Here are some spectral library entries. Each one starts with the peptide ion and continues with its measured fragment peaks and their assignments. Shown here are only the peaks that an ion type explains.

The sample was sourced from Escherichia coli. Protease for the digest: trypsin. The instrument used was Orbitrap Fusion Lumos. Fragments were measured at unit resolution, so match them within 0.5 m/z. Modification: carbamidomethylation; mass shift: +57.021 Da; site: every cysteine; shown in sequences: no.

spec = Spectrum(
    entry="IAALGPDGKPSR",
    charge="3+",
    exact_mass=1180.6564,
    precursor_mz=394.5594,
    ms2=[
    (157.12,1.00,"a2 or y1-H2O"),
    (175.11,0.47,"y1"),
    (185.12,0.72,"b2"),
    (256.18,0.15,"b3"),
    (330.17,0.18,"y6^2"),
    (342.13,0.25,"y3-NH3"),
    (359.15,0.85,"y3"),
    (378.69,0.33,"y7^2"),
    (407.24,0.29,"y8^2"),
    (544.33,0.91,"y5"),
    (545.25,0.25,"y5 13C"),
    (659.22,0.44,"y6"),
    (756.33,0.25,"y7"),
    (813.39,0.54,"y8")
]
)
Reliability: confident